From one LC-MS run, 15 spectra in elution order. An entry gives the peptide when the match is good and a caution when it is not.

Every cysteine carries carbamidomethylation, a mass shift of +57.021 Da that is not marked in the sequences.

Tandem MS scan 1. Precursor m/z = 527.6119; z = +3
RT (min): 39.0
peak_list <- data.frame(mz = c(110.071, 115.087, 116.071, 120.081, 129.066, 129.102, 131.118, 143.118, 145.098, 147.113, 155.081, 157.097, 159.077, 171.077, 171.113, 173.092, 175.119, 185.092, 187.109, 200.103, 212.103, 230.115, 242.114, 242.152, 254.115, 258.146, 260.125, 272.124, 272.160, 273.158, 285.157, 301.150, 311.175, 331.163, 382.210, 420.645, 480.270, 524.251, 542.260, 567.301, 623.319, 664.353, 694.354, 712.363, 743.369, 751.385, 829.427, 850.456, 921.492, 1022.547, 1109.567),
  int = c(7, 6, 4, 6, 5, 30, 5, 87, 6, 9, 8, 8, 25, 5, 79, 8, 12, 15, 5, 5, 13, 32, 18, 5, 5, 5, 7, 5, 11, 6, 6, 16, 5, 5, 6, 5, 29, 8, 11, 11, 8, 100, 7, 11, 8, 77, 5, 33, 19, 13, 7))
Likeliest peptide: VATGAASTAVSPSPHAR as its M+1 isotope
ID confidence: high
Calculated mass: 1578.8114 Da
Share of listed intensity explained: 85%
Bonds covered: 11 of 16
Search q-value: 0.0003
Protein: Uncharacterized protein (LtaPh_0202800, A0A640K837)
Organism: Leishmania tarentolae
Order taken from the database: V1-A2, G4-A6, P14-A16
Assigned peaks:
110.071  H immonium
129.066  GA internal
143.118  a2+
145.098  AT-CO internal
155.081  AT-H2O internal
157.097  SP-CO internal
159.077  TG internal
171.113  b2+
173.092  AT internal
175.119  y1+
185.092  SP internal
187.109  VS internal
200.103  GAA internal
212.103  ATG-H2O internal
230.115  ATG internal
242.114  AST-H2O internal
254.115  SPS-H2O internal
258.146  AVS internal
260.125  AST internal
272.124  SPS internal
272.160  b3+
301.150  ATGA internal
311.175  b4-H2O+
331.163  AAST internal
382.210  b5-H2O+
480.270  y4+
567.301  y5+
664.353  y6+
694.354  b16-H2O++
712.363  b9-H2O+
751.385  y7+
850.456  y8+
921.492  y9+
1022.547  y10+
1109.567  y11+

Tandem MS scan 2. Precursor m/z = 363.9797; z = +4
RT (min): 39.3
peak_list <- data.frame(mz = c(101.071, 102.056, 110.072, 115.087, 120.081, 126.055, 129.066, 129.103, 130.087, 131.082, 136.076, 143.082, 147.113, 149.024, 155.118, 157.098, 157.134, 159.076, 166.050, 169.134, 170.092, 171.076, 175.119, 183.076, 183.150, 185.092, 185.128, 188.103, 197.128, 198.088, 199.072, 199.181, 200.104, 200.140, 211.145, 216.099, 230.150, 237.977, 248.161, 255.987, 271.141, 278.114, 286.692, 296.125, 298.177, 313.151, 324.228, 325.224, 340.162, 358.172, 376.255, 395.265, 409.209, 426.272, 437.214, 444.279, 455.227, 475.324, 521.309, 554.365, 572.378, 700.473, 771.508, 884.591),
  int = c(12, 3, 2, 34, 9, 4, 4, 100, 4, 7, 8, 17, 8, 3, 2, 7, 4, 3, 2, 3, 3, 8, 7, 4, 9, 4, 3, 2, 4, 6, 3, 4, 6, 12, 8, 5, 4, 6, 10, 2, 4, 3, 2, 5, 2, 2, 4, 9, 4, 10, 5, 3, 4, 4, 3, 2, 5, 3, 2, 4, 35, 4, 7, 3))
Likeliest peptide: AAQSPLLAKPVKTK as its M+1 isotope
ID confidence: high
Calculated mass: 1450.8871 Da
Share of listed intensity explained: 64%
Bonds covered: 12 of 13
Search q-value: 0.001
Protein: Dead/DEAH box helicase-like protein (LtaPh_0908600, A0A640KF27)
Organism: Leishmania tarentolae
Order taken from the database: none
Assigned peaks:
101.071  Q immonium
115.087  a2+
129.103  y1-H2O+
130.087  y1-NH3+
143.082  b2+
147.113  y1+
230.150  y2-H2O+
248.161  y2+
271.141  b3+
286.692  y5++
298.177  SPL internal
313.151  QSP internal
324.228  PLL internal
325.224  KPV internal
340.162  b4-H2O+
358.172  b4+
376.255  y3+
395.265  PLLA internal
426.272  PVKT internal
437.214  b5-H2O+
455.227  b5+
475.324  y4+
554.365  y5-H2O+
572.378  y5+
700.473  y6+
771.508  y7+
884.591  y8+

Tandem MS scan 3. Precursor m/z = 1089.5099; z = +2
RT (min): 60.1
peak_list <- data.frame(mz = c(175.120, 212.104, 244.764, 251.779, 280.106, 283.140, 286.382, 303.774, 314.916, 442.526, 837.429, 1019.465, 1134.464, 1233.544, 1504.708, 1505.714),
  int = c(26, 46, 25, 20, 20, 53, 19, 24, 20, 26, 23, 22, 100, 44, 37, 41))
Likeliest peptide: AASAPTSSSALVDQSGNSGGEQR as its M+1 isotope
ID confidence: low
Assigned peaks:
175.120  y1+
212.104  b3-H2O+
283.140  b4-H2O+
1019.465  y10+
1134.464  y11+
1233.544  y12+
1504.708  y15+
1505.714  y15+ M+1

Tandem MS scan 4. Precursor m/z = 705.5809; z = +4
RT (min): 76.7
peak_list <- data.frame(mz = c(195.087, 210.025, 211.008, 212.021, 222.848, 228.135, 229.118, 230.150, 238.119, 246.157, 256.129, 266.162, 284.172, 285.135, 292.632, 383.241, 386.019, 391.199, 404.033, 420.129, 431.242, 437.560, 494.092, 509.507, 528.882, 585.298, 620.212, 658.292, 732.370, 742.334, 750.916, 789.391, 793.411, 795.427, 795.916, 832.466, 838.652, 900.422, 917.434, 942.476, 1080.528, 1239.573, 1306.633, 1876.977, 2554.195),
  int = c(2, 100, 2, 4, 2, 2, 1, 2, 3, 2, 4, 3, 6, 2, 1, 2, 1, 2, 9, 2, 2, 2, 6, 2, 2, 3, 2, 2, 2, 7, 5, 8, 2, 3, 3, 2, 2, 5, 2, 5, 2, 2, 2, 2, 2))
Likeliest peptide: HGM(ox)DYQGRVPASPAPGTYQGFSDVHK as its M+1 isotope
ID confidence: fairly high
Calculated mass: 2817.2929 Da
Share of listed intensity explained: 20%
Bonds covered: 11 of 25
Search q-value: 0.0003
Protein: Uncharacterized protein (LtaPh_2807600, A0A640KKH6)
Organism: Leishmania tarentolae
Order taken from the database: H1-G2, M3-Y5, Q6-S12, P13-A14, P15-T17, S22-D23, H25-K26
Assigned peaks:
195.087  b2+
266.162  y2-H2O+
284.172  y2+
383.241  y3+
585.298  y5+
620.212  b5+
658.292  b12++
732.370  y6+
742.334  b14++
789.391  y7+
900.422  y8-NH3+
917.434  y8+
1080.528  y9+

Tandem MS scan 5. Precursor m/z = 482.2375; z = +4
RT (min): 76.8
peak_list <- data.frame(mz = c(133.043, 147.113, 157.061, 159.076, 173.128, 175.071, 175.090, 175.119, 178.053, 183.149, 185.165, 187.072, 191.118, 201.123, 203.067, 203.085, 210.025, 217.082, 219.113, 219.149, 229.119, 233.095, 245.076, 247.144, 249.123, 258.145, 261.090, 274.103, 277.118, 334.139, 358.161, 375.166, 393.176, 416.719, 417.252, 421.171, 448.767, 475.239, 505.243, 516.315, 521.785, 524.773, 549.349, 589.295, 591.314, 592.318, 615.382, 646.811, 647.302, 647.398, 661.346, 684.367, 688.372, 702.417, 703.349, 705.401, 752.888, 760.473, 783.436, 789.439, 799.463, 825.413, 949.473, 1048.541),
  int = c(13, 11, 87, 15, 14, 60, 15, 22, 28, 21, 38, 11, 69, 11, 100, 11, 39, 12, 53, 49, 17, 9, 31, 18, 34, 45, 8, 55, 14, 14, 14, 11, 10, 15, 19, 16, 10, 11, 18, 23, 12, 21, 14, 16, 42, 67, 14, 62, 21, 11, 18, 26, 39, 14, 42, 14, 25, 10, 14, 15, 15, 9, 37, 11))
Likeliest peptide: SDAFVIDEVCKRPCTK as its M+1 isotope
ID confidence: high
Calculated mass: 1923.9183 Da
Share of listed intensity explained: 35%
Bonds covered: 12 of 15
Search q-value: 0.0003
Protein: [acyl-carrier-protein] S-malonyltransferase (LtaPh_3535100, A0A640KTC9)
Organism: Leishmania tarentolae
Order taken from the database: S1-D2, P13-T15
Assigned peaks:
133.043  C(cam) immonium
147.113  y1+
175.071  a2+
203.067  b2+
274.103  b3+
334.139  DAF internal
358.161  IDE internal
393.176  a4+
421.171  b4+
475.239  y7++
505.243  y4+
524.773  y8++
589.295  y9++
646.811  y10++
661.346  y5+
703.349  y11++
752.888  y12++
789.439  y6+
949.473  y7+
1048.541  y8+

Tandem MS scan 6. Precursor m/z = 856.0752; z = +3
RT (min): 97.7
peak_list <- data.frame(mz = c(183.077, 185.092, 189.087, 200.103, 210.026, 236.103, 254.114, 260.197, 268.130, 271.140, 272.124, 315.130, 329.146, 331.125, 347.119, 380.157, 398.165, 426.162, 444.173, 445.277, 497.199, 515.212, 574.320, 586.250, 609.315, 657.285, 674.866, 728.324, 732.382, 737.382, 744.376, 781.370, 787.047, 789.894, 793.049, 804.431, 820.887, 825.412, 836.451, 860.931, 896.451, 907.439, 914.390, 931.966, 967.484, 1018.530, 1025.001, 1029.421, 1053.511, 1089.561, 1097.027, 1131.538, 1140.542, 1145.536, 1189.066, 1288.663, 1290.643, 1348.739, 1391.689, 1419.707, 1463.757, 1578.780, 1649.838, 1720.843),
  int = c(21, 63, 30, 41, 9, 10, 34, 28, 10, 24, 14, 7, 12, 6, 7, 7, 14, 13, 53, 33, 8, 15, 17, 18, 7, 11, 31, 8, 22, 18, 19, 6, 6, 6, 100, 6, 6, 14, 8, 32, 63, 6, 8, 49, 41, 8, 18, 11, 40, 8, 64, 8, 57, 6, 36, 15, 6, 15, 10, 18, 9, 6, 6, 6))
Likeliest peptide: TSPSSGDAAAAADDGAREVVYEGQLK as its M+1 isotope
ID confidence: high
Calculated mass: 2564.1991 Da
Share of listed intensity explained: 73%
Bonds covered: 18 of 25
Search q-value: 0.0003
Protein: Translation initiation factor IF-2, chloroplastic (LtaPh_2211900, A0A640KHR1)
Organism: Leishmania tarentolae
Order taken from the database: T1-S2, G15-V19, G23-Q24, L25-K26
Assigned peaks:
185.092  SP internal
189.087  b2+
254.114  SPS-H2O internal
260.197  y2+
268.130  b3-H2O+
272.124  SPS internal
315.130  EGQ internal
329.146  PSSG internal
331.125  SGDA internal
347.119  SSGD internal
444.173  PSSGD internal
445.277  y4+
515.212  PSSGDA internal
574.320  y5+
674.866  y12++
732.382  y13++
737.382  y6+
789.894  y14++
793.049  y24+++
825.412  y15++
836.451  y7+
860.931  y16++
896.451  y17++
931.966  y18++
967.484  y19++
1025.001  y20++
1053.511  y21++
1097.027  y22++
1131.538  y23-H2O++
1140.542  y23++
1189.066  y24++
1463.757  y13+
1578.780  y14+
1720.843  y16+

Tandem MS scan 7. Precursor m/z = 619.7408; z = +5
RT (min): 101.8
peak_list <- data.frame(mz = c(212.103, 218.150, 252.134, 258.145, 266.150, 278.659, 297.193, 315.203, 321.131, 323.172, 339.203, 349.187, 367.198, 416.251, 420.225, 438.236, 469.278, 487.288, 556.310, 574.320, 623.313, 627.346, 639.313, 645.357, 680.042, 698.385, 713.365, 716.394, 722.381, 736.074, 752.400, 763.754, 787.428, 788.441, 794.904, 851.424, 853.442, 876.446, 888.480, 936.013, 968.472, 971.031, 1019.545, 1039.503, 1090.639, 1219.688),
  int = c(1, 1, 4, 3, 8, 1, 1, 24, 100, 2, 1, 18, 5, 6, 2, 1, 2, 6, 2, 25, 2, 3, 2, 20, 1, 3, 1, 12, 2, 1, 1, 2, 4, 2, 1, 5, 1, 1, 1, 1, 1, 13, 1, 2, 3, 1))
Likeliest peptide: SGLLDHVEPAEKIRNPLAPPATAAASATPAK as its M+1 isotope
ID confidence: high
Calculated mass: 3092.6618 Da
Share of listed intensity explained: 51%
Bonds covered: 15 of 30
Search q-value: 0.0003
Protein: Uncharacterized protein (LtaPh_1503300, A0A640KHI2)
Organism: Leishmania tarentolae
Order taken from the database: S1-L3, L4-H6, P9-A18, P20-A21, A30-K31
Assigned peaks:
212.103  NP internal
218.150  y2+
258.145  b3+
266.150  APP internal
278.659  y6-H2O++
297.193  y3-H2O+
315.203  y3+
367.198  PPAT internal
416.251  y4+
438.236  PPATA internal
469.278  y5-H2O+
487.288  y5+
556.310  y6-H2O+
574.320  y6+
623.313  b6+
627.346  y7-H2O+
645.357  y7+
680.042  b19+++
698.385  y8-H2O+
716.394  y8+
722.381  b7+
736.074  b21+++
787.428  y9+
851.424  b8+
888.480  y10+
971.031  b18++

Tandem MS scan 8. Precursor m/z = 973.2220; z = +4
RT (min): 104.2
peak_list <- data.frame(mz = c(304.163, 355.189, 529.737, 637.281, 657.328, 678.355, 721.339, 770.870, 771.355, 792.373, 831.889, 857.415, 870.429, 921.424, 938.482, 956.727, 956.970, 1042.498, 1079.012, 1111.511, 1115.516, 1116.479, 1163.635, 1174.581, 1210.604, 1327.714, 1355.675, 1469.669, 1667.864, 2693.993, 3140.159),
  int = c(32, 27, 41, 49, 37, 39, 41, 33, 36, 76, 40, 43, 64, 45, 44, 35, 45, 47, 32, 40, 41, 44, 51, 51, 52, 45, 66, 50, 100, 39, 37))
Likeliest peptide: LEAIRDGDTAALELQAHAASQADAPVSAGHEAAM(ox)QAER as its M+2 isotope
ID confidence: fairly high
Calculated mass: 3886.8504 Da
Share of listed intensity explained: 63%
Bonds covered: 13 of 37
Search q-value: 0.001
Protein: Kinteoplast poly(A) polymerase complex 1 subunit (LtaPh_3228700, A0A640KPE5)
Organism: Leishmania tarentolae
Order taken from the database: L1-D8, T9-A10, A11-E13, L14-A16, H17-A18, A19-D23, P25-V26, S27-G29, A33-A36, E37-R38
Assigned peaks:
304.163  y2+
529.737  y9++
637.281  y12++
678.355  b13++
721.339  y6+
770.870  y15++
792.373  y7+
857.415  y8-CH4SO+
870.429  b8+
921.424  y8+
938.482  b18++
956.727  prec-CH4SO++++
956.970  prec-CH4SO++++ M+1
1042.498  b10+
1174.581  b23++
1355.675  b13+
1469.669  y14+
1667.864  b16+

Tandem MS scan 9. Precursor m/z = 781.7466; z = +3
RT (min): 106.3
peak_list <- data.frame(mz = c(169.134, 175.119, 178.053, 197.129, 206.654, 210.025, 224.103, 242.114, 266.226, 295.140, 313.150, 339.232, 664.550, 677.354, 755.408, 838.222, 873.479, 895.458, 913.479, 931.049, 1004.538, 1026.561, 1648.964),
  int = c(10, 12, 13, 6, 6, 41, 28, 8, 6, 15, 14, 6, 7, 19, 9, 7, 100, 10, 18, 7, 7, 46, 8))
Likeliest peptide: IVEHLYSALPGSAMPVTTTAGAR as its M+1 isotope
ID confidence: fairly high
Calculated mass: 2341.2100 Da
Share of listed intensity explained: 67%
Bonds covered: 6 of 22
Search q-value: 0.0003
Protein: Uncharacterized protein (LtaPh_2413500, A0A640KIU1)
Organism: Leishmania tarentolae
Order taken from the database: I1-Y6, S7-A8, P10-M14, P15-V16, T17-A22
Assigned peaks:
169.134  PV-CO internal
175.119  y1+
197.129  PV internal
224.103  PGS-H2O internal
242.114  PGS internal
313.150  PGSA internal
677.354  y7+
755.408  b6+
873.479  y9+
913.479  b8+
1026.561  b9+

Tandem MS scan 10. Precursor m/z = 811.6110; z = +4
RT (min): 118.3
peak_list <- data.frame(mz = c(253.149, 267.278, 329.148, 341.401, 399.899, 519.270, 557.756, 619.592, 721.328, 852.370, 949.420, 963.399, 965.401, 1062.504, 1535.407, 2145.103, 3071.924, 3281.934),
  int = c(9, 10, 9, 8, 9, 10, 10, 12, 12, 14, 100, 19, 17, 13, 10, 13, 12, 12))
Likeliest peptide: DRGGSSGNASSASHTM(ox)NFAAGAELPMSDWASR as its M+2 isotope
ID confidence: low
Assigned peaks:
329.148  AGAE internal
519.270  y4+
721.328  y6+
852.370  y7+
949.420  y8+
1062.504  y9+

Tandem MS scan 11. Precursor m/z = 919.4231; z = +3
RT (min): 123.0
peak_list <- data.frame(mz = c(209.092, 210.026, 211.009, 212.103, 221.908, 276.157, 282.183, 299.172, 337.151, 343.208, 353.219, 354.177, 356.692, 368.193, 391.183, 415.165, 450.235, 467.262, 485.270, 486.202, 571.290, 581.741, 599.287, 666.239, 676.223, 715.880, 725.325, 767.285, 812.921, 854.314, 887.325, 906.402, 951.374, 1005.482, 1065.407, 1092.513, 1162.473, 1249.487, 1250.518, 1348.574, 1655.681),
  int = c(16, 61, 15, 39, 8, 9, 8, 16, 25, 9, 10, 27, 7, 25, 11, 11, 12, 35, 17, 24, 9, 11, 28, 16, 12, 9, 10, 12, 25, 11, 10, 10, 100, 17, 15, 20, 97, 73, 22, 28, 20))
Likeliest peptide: GQISVPM(ox)GEAIGSYVSPNPSTCDDEK as its M+2 isotope
ID confidence: fairly high
Calculated mass: 2753.2160 Da
Share of listed intensity explained: 58%
Bonds covered: 13 of 25
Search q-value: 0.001
Protein: Uncharacterized protein (LtaPh_2214500, A0A640KHV4)
Organism: Leishmania tarentolae
Order taken from the database: G1-I3, S4-V5, P6-I11, G12-Y14, C22-D23, E25-K26
Assigned peaks:
212.103  PN internal
276.157  y2+
299.172  b3+
368.193  b4-H2O+
391.183  y3+
467.262  b5-H2O+
485.270  b5+
581.741  y10++
666.239  y5+
676.223  PSTCDD internal
767.285  y6+
854.314  y7+
951.374  y8+
1065.407  y9+
1162.473  y10+
1249.487  y11+
1348.574  y12+
1655.681  y15+

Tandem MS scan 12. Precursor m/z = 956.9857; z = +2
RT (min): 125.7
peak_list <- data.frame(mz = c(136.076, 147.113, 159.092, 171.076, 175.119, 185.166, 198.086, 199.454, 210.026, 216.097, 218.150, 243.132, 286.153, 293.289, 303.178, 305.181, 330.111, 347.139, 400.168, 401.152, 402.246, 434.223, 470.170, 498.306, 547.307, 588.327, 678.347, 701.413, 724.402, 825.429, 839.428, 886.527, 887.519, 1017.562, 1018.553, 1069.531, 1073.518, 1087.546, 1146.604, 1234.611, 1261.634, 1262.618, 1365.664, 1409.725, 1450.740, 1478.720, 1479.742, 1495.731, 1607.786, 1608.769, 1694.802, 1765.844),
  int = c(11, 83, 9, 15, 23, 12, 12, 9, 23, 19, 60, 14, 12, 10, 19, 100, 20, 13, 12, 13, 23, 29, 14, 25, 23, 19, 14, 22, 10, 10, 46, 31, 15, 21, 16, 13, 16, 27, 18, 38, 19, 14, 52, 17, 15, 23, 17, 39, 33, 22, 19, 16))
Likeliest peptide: IVERPEDFTFMLESAK as its M+1 isotope
ID confidence: high
Calculated mass: 1910.9448 Da
Share of listed intensity explained: 57%
Bonds covered: 10 of 15
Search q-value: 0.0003
Protein: Methylcrotonoyl-coa carboxylase biotinylated subunitprotein-like protein (LtaPh_3136200, A0A640KPA4)
Organism: Leishmania tarentolae
Order taken from the database: I1-R4, P5-E6, F8-T9
Assigned peaks:
147.113  y1+
185.166  a2+
218.150  y2+
243.132  LE internal
286.153  ER internal
305.181  y3+
434.223  y4+
498.306  b4+
547.307  y5+
678.347  y6+
724.402  b6+
825.429  y7+
839.428  b7+
1069.531  b9-H2O+
1073.518  y9+
1087.546  b9+
1234.611  b10+
1365.664  b11+
1450.740  a12+
1478.720  b12+
1607.786  b13+
1694.802  b14+
1765.844  b15+

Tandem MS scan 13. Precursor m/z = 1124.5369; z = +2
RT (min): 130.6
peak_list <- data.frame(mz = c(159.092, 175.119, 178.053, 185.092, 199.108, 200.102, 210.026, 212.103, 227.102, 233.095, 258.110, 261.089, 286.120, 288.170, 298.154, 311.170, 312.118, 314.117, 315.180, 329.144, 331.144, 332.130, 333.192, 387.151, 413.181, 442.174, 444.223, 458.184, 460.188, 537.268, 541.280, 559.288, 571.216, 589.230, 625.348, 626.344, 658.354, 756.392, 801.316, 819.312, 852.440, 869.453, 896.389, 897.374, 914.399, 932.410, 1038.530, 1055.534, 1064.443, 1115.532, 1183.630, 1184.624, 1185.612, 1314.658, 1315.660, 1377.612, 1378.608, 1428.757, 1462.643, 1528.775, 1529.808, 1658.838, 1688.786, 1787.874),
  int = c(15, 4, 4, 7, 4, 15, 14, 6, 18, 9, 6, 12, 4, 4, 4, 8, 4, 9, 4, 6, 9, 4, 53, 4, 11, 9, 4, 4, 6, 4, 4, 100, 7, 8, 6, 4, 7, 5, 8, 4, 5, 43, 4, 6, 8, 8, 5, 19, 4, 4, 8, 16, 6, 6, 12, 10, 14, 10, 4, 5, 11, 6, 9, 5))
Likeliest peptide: EMAQEETLMKWPNVPEWK as its M+2 isotope
ID confidence: high
Calculated mass: 2245.0548 Da
Share of listed intensity explained: 79%
Bonds covered: 13 of 17
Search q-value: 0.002
Protein: Large ribosomal subunit protein uL29m (LtaPh_0402500, A0A640K7U3)
Organism: Leishmania tarentolae
Order taken from the database: E1-M2, P12-N13, P15-E16, W17-K18
Assigned peaks:
159.092  W immonium
199.108  PE-CO internal
200.102  AQ internal
212.103  PN internal
227.102  PE internal
233.095  a2+
258.110  QE internal
261.089  b2+
311.170  PNV internal
314.117  b3-H2O+
315.180  y2-H2O+
329.144  AQE internal
331.144  MAQ internal
332.130  b3+
333.192  y2+
387.151  QEE internal
413.181  PEW internal
442.174  b4-H2O+
444.223  y3-H2O+
460.188  b4+
537.268  PNVPE internal
541.280  y4-H2O+
559.288  y4+
571.216  b5-H2O+
589.230  b5+
658.354  y5+
756.392  y12-NH3++
801.316  b7-H2O+
819.312  b7+
852.440  y7-NH3+
869.453  y7+
914.399  b8-H2O+
932.410  b8+
1055.534  y8+
1183.630  y9+
1184.624  y9+ M+1
1314.658  y10+
1315.660  y10+ M+1
1377.612  b11+
1378.608  b11+ M+1
1528.775  y12+

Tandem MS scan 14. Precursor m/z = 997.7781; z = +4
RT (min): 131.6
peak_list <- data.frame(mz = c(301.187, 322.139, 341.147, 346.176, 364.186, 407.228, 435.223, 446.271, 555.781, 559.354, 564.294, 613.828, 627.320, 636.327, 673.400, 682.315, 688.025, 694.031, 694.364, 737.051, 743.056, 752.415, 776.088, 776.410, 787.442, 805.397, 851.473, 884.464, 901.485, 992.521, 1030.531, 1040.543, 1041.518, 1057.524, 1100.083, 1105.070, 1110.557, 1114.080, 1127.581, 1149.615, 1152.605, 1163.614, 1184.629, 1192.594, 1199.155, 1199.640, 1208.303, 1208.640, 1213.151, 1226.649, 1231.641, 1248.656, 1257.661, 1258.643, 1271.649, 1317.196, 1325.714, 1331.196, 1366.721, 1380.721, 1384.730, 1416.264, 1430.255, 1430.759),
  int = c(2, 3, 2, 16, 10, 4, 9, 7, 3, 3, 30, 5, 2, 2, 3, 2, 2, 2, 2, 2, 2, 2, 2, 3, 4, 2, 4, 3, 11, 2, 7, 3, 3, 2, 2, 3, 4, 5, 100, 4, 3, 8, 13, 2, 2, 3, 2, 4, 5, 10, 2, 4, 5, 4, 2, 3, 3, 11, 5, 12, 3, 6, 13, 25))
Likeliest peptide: LSYAPPTADRIQEVQLRYPVESFVVPENNNISLAR as its M+2 isotope
ID confidence: fairly high
Calculated mass: 3985.0698 Da
Share of listed intensity explained: 78%
Bonds covered: 14 of 34
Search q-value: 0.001
Protein: G domain-containing protein (LtaPh_3232400, A0A640KQH9)
Organism: Leishmania tarentolae
Order taken from the database: L1-Y3, P5-P19, E21-S22, S32-R35
Assigned peaks:
322.139  SYA internal
341.147  PEN internal
346.176  b3-H2O+
364.186  b3+
407.228  a4+
435.223  b4+
446.271  y4+
555.781  y10-NH3++
559.354  y5+
564.294  y10++
613.828  y11++
673.400  y6+
682.315  PENNNI internal
787.442  y7+
884.464  y8-NH3+
901.485  y8+
1030.531  y9+
1100.083  b19++
1110.557  y10-NH3+
1127.581  y10+
1149.615  b20++
1184.629  y31+++
1208.303  y32+++
1208.640  y11-H2O+
1226.649  y11+
1248.656  b22-H2O++
1257.661  b22++
1325.714  y12+
1331.196  b23++
1380.721  b24++
1430.255  b25++
1430.759  b25++ M+1

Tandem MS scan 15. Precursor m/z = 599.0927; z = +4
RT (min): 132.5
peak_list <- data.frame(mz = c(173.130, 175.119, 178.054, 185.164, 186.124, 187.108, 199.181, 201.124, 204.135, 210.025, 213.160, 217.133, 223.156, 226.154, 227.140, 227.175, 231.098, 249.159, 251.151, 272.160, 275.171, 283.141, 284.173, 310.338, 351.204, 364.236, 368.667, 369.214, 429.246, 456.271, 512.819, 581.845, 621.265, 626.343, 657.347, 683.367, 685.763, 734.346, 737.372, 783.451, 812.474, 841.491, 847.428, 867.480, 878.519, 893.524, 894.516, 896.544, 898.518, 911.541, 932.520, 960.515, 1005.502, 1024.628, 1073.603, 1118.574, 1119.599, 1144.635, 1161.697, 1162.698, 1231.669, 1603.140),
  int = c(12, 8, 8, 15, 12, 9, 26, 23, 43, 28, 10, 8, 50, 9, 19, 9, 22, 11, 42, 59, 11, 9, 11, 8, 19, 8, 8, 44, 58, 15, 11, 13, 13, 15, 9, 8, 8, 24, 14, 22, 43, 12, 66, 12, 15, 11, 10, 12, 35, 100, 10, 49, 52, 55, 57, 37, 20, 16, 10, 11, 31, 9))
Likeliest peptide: SALLYRADDLLHIVNRLPGAGK as its M+1 isotope
ID confidence: fairly high
Calculated mass: 2391.3387 Da
Share of listed intensity explained: 42%
Bonds covered: 10 of 21
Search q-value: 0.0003
Protein: Uncharacterized protein (LtaPh_3120300, A0A640KQ07)
Organism: Leishmania tarentolae
Order taken from the database: S1-L3, L4-D9, N15-L17, P18-G19, G21-K22
Assigned peaks:
186.124  y2-H2O+
187.108  y2-NH3+
204.135  y2+
272.160  b3+
275.171  y3+
283.141  PGAG internal
364.236  LLH internal
429.246  y5+
456.271  y9++
512.819  y10++
812.474  y8+
894.516  y9-NH3+
911.541  y9+
1005.502  b9+
1024.628  y10+
1118.574  b10+
1144.635  y21-NH3++
1161.697  y11+
1162.698  y11+ M+1
1231.669  b11+

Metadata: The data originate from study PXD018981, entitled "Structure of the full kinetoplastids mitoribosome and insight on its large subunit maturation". Species listed for the study: Leishmania tarentolae and Trypanosoma cruzi cruzi. Proteolytic enzyme: trypsin. The instrument in this experiment was Q Exactive; ions were fragmented by HCD.